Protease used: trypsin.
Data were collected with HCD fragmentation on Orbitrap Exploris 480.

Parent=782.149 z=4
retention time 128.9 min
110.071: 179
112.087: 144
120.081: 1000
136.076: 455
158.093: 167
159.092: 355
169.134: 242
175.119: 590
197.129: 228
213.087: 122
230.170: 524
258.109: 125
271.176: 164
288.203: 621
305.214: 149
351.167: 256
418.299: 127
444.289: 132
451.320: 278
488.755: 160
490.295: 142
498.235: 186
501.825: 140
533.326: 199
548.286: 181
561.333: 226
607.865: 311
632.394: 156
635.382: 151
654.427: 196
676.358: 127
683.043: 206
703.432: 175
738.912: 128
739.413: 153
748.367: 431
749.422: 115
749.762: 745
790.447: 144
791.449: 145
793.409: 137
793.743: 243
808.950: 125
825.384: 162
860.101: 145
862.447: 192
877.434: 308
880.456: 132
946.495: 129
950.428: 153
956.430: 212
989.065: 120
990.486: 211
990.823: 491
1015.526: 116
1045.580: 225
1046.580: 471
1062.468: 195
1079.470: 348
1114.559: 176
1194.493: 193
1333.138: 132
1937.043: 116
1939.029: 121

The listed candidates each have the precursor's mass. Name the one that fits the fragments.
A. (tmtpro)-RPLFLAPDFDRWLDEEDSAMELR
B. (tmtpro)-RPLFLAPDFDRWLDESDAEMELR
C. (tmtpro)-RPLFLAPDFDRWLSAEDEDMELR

Candidate B, (tmtpro)-RPLFLAPDFDRWLDESDAEMELR. Per candidate, the matched b and y ions number 15 for A, 17 for B and 13 for C.

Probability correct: 0.99
Fragment matches:
  112.087 imm(R-17)
  120.081 imm(F)
  158.093 y1-17
  159.092 imm(W)
  175.119 y1
  213.087 int. PD
  271.176 y2-17
  288.203 y2
  305.214 intact tag
  501.825 b6(2+)
  548.286 y4
  607.865 b8(2+)
  654.427 b3-17
  683.043 b14(3+)
  738.912 b10(2+)
  739.413 b10(2+)+i
  748.367 y6
  793.409 b17(3+)
  793.743 b17(3+)+i
  825.384 y13(2+)
  860.101 b19(3+)
  950.428 y8
  956.430 y15(2+)
  1062.468 y17(2+)
  1079.470 y9
  1194.493 y10
  1333.138 y22(2+)